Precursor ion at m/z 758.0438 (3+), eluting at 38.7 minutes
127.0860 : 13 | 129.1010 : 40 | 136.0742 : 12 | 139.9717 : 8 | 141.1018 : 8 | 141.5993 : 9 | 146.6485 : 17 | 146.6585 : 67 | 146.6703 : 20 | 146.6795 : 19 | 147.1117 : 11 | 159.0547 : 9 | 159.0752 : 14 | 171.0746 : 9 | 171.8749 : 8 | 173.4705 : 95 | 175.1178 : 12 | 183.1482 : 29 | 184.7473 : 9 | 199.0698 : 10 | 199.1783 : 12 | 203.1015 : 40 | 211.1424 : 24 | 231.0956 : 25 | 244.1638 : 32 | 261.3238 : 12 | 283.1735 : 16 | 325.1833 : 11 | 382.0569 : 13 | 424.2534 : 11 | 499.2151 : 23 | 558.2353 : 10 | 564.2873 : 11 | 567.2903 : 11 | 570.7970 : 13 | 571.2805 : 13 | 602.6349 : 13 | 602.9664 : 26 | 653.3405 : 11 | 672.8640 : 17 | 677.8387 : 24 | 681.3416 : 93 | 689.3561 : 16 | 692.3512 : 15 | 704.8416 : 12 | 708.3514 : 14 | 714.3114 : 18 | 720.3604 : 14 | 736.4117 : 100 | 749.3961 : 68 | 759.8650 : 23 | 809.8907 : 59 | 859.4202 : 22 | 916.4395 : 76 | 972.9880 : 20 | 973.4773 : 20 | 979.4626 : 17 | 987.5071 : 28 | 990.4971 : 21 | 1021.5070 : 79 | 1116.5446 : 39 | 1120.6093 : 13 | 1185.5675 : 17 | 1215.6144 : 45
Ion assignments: y1 +R (175.1178), y12²⁺ (677.8387), y14²⁺ +TY (809.8907), y15²⁺ +V (859.4202), y16²⁺ +N (916.4395), y17²⁺ +L (972.9880), y18²⁺ +P (1021.5070), y18³⁺ (681.3416), b2 +TE (231.0956), a2 (203.1015), internal-PLN (325.1833), internal-PLNV (424.2534), Y immonium (136.0742)
Rank 1: TEPLNVTYGIGKEEHDKEGR
Match probability: 90%
Other possibilities: nothing close
Modifications: none | Formula: C97H154N28O35 | Calculated mass: 2271.1131 Da | Share of listed intensity explained: 30% | Bond coverage: 7 of 19 | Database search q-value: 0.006 | From protein: DNA-(Apurinic or apyrimidinic site) endonuclease (H4Q32_021898, A0ABQ8MRV7) | Location: 130-149 | Order not shown by the fragments: T1-E2, T7-Y8, G9-G19

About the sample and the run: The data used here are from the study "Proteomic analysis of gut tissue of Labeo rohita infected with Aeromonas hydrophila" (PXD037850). The sample was obtained from Labeo rohita. Proteomic comparison of intestine tissue of Labeo rohita (rohu) infected with Aeromonas hydrophila versus PBS-injected controls, sampled 48 hours after challenge. Label-free discovery proteomics on four pooled samples per group, with targeted SRM validation. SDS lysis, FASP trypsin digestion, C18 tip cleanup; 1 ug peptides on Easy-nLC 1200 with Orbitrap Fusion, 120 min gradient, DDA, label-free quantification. Recorded for this sample: material: intestine tissue; treatment: vehicle (PBS injection); time: 48 hours post infection. Protease for the digest: trypsin. The spectra come from Orbitrap Fusion, and fragmentation was by HCD.